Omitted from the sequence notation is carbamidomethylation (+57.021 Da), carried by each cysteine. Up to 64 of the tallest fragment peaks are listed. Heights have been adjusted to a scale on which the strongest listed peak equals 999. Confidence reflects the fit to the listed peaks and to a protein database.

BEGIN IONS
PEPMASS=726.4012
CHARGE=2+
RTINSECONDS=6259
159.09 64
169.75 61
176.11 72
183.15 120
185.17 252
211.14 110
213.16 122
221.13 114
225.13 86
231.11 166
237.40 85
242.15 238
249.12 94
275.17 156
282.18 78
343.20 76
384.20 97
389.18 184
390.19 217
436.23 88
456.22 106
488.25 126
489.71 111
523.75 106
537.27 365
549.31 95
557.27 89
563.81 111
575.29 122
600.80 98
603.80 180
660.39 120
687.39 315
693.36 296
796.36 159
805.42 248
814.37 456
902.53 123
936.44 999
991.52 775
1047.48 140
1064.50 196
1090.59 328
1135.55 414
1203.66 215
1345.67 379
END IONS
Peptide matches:
- FTLVSVQQLSMAK, 0.55
- FTLVSVQQLAM(+15.99)AK, 0.45
Neutral mass: 1450.788 Da
Peak identities under the best match: y9 at 991.52 | y10 at 1090.59 | y7 at 805.42 | y11 at 1203.66 | b2-H2O at 231.11 | a2 at 221.13 | y5 at 549.31 | b2 at 249.12 | y4 at 436.23
Probable co-eluting peptide: IQTESWSPLAQGGEGVFDQK (3+, m/z 726.36): b2 at 242.15 | y2 at 275.17 | b3 at 343.20 | y4 at 537.27 | y6 at 693.36 | y9 at 936.44 | y10 at 1064.50 | y11 at 1135.55 | y13 at 1345.67

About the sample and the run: The biological source of the sample is Salmonella enterica subsp. enterica serovar Typhimurium str. 14028S. The study examines how Salmonella Typhimurium adapts its proteome to growth outside the host, combining nutrient-rich (LB) or minimal (PCN) medium with growth temperatures from 8 °C to 37 °C. Whole-cell lysates of wild-type cultures at late-log phase were analysed by label-free quantification, with three biological replicates per condition. Each lower temperature was compared with 37 °C in the same medium. Recorded for this sample: strain: 14028s (NCTC 12023); genotype: wild type; material: whole cell lysate; treatment: growth temperature 20 °C; medium: LB medium. Digest: trypsin. The mass spectrometer was Q Exactive.